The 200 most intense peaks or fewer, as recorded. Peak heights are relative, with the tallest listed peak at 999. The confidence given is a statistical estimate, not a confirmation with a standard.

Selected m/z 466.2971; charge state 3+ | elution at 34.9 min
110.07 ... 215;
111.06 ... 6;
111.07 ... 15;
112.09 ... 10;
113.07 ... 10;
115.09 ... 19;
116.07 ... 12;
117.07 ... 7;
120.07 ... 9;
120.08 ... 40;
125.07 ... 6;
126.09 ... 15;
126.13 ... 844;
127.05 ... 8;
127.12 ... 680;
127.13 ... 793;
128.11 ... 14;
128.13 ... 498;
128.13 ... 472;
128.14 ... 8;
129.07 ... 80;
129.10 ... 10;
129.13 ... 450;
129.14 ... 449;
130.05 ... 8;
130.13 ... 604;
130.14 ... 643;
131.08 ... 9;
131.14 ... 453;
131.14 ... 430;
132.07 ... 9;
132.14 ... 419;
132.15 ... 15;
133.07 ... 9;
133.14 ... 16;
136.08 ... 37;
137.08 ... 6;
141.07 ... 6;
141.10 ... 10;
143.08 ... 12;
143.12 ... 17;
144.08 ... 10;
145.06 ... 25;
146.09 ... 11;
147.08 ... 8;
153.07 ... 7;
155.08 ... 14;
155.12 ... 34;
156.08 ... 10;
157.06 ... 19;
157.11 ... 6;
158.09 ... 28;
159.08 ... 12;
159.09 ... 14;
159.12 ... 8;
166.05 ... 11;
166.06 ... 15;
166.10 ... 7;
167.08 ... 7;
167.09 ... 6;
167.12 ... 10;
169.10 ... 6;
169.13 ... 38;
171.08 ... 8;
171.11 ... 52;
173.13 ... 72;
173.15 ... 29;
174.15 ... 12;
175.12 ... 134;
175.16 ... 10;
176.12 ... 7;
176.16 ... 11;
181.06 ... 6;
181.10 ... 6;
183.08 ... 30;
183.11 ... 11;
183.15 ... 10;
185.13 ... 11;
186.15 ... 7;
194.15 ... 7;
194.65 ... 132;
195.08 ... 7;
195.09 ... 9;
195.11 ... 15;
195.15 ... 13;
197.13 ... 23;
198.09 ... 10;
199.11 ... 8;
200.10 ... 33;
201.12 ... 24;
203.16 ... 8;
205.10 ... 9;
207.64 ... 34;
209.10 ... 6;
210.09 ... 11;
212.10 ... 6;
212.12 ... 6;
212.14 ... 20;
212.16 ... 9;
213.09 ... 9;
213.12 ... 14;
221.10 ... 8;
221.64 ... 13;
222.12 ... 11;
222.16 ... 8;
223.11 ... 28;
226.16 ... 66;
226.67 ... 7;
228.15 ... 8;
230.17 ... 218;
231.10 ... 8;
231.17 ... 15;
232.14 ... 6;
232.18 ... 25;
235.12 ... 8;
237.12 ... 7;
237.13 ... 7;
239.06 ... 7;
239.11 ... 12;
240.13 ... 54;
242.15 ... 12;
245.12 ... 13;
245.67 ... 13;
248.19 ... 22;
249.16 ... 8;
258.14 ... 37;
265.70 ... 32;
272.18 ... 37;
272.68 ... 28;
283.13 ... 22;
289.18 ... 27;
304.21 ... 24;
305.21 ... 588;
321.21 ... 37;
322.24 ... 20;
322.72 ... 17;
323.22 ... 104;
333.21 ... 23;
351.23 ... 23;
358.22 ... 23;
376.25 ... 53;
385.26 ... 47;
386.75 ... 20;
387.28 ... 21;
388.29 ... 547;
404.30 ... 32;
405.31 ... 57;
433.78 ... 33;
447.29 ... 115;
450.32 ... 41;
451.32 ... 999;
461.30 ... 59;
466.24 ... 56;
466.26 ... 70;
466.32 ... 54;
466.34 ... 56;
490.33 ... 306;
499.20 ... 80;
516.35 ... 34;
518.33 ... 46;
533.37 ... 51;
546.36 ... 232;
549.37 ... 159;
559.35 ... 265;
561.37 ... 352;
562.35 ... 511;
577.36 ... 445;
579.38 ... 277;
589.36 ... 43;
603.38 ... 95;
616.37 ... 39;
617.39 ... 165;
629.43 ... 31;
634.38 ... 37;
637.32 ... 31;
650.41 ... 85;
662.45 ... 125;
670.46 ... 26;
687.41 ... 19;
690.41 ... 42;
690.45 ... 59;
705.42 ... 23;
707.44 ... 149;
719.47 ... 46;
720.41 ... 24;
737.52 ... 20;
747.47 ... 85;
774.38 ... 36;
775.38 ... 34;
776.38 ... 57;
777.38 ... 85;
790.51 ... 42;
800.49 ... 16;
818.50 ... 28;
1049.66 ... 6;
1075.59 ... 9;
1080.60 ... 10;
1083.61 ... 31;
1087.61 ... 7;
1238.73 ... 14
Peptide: K(tmtpro)GSLGAQK(tmtpro)
Certainty: 80%
Measured neutral mass: 1395.869 Da
Fragment assignments: 117.07 internal GS-CO, 126.13 reporter, 127.05 internal GS-H2O, 127.12 reporter, 127.13 reporter, 128.13 reporter, 128.13 reporter, 128.14 reporter, 129.07 internal GA, 129.13 reporter, 129.14 reporter, 130.13 reporter, 130.14 reporter, 131.14 reporter, 131.14 reporter, 132.14 reporter, 132.15 reporter, 133.14 reporter, 143.12 internal LG-CO, 145.06 internal GS, 171.11 internal LG, 173.13 internal SL-CO, 183.11 internal SL-H2O, 200.10 internal AQ, 201.12 internal SL, 226.16 y1++, 226.67 y1++ iso1, 240.13 internal GSL-H2O, 242.15 internal LGA, 245.67 b2++, 258.14 internal GSL, 289.18 b3++, 305.21 whole tag, 405.31 a1+, 451.32 y1+, 490.33 b2+, 549.37 a3+, 559.35 b3-H2O+, 561.37 y2-H2O+, 562.35 y2-NH3+, 577.36 b3+, 579.38 y2+, 650.41 y3+, 662.45 a4+, 690.41 y4-NH3+, 690.45 b4+, 707.44 y4+, 719.47 a5+, 747.47 b5+, 790.51 a6+, 800.49 b6-H2O+, 818.50 b6+

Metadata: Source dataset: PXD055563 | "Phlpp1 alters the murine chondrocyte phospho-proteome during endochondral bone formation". Source species: Mus musculus. The sample: material: chondrocytes; extract: total protein (unenriched); fraction: 09. The peptides result from digestion with trypsin. MS used: Orbitrap Fusion Lumos.